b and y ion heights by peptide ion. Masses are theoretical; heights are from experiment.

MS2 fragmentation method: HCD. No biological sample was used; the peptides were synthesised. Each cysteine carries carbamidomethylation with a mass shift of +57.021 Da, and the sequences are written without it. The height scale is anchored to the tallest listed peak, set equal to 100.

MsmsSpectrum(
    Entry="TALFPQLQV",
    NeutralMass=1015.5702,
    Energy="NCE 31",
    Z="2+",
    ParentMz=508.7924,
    mz_array=[118.086, 173.092, 246.145, 286.176, 433.245, 584.340, 658.356],
    intensity_array=[44.4, 91.4, 23.5, 100.0, 47.9, 49.2, 30.4],
    annotation=["y1", "b2", "y2", "b3", "b4", "y5", "b6"]
)

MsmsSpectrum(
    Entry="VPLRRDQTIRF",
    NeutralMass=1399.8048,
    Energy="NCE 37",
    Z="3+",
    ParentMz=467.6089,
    mz_array=[166.086, 311.711, 322.187, 369.224, 433.254, 483.778, 536.319, 651.375, 664.378, 779.405],
    intensity_array=[54.8, 7.8, 10.4, 100.0, 15.9, 17.5, 28.6, 31.9, 94.0, 16.5],
    annotation=["y1", "b5 2+", "y2", "b6 2+", "b7 2+", "b8 2+", "y4", "y10 2+", "y5", "y6"]
)

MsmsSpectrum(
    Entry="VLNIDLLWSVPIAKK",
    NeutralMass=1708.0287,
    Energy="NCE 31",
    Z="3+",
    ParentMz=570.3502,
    mz_array=[147.113, 213.160, 275.208, 278.694, 327.203, 346.245, 555.314, 556.382, 635.382, 655.450, 668.398, 691.924, 742.482, 748.945, 805.487, 928.561, 1041.646, 1154.730, 1269.757],
    intensity_array=[64.9, 84.0, 18.8, 21.7, 23.8, 15.4, 15.4, 100.0, 17.4, 29.7, 19.9, 23.7, 82.0, 65.0, 17.4, 83.8, 40.6, 16.9, 26.1],
    annotation=["y1", "b2", "y2", "y5 2+", "b3", "y3", "b5", "y5", "y11 2+", "y6", "b6", "y12 2+", "y7", "y13 2+", "y14 2+", "y8", "y9", "y10", "y11"]
)

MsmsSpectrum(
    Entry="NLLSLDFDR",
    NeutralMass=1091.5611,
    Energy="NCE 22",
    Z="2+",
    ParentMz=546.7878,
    mz_array=[175.119, 228.134, 290.146, 341.218, 428.250, 433.224, 437.214, 489.766, 541.334, 552.241, 656.361, 665.325, 752.357, 865.441, 978.525],
    intensity_array=[2.7, 62.7, 1.9, 42.9, 8.5, 9.5, 5.3, 3.7, 1.0, 18.6, 1.0, 19.8, 97.2, 100.0, 0.5],
    annotation=["y1", "b2", "y2", "b3", "b4", "y7 2+", "y3", "y8 2+", "b5", "y4", "b6", "y5", "y6", "y7", "y8"]
)

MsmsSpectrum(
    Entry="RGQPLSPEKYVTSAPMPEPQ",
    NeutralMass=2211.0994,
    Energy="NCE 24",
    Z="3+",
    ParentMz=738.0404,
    mz_array=[147.076, 244.129, 342.188, 373.172, 470.225, 552.325, 639.357, 674.334, 698.318, 757.902, 806.428, 865.453, 871.948, 920.475, 984.996],
    intensity_array=[28.0, 48.6, 1.5, 100.0, 7.4, 1.4, 4.1, 0.8, 2.1, 1.9, 1.4, 1.6, 5.7, 1.6, 7.7],
    annotation=["y1", "y2", "b3", "y3", "y4", "b5", "b6", "y12 2+", "y6", "b14 2+", "b15 2+", "b8", "b16 2+", "b17 2+", "b18 2+"]
)